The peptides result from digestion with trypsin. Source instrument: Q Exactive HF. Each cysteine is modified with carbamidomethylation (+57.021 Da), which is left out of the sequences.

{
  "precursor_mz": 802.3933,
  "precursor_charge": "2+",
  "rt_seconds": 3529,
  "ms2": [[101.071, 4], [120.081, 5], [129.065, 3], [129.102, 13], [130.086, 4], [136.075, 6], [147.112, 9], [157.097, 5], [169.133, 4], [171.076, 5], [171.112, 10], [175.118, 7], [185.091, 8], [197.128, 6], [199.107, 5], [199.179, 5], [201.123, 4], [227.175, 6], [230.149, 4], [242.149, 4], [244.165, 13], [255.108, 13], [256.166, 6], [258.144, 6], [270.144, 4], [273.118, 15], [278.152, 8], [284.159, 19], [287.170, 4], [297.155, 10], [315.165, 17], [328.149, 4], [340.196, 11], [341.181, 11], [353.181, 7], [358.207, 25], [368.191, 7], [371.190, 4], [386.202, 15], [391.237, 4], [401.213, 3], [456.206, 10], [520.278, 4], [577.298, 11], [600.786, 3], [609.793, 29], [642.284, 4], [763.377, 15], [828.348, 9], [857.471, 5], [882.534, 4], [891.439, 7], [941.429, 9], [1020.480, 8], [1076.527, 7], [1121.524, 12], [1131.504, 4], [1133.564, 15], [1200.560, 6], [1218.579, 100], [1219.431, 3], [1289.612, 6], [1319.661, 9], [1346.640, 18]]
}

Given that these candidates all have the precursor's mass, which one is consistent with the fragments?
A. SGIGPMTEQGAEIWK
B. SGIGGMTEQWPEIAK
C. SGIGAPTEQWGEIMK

Result: C, SGIGAPTEQWGEIMK. For the b and y ions, the match counts are 5 for A, 5 for B and 16 for C.

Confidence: 99%
Fragment assignments: 147.112: y1 +K, 278.152: y2 +M, 391.237: y3 +I, 520.278: y4 +E, 577.298: y5 +G, 763.377: y6 +W, 891.439: y7 +Q, 1020.480: y8 +E, 1121.524: y9 +T, 1218.579: y10 +P, 609.793: y10²⁺, 1289.612: y11 +A, 1346.640: y12 +G, 258.144: b3 +SGI, 315.165: b4 +G, 386.202: b5 +A, 129.102: y1-H2O, 130.086: y1-NH3, 1200.560: y10-H2O, 600.786: y10-H2O²⁺, 297.155: b4-H2O, 368.191: b5-H2O, 230.149: a3, 287.170: a4, 358.207: a5, 129.065: int. GA, 171.112: int. GI, 199.107: int. PT, 242.149: int. IGA, 270.144: int. APT, 328.149: int. PTE, 456.206: int. PTEQ, 642.284: int. PTEQW, 101.071: Q immonium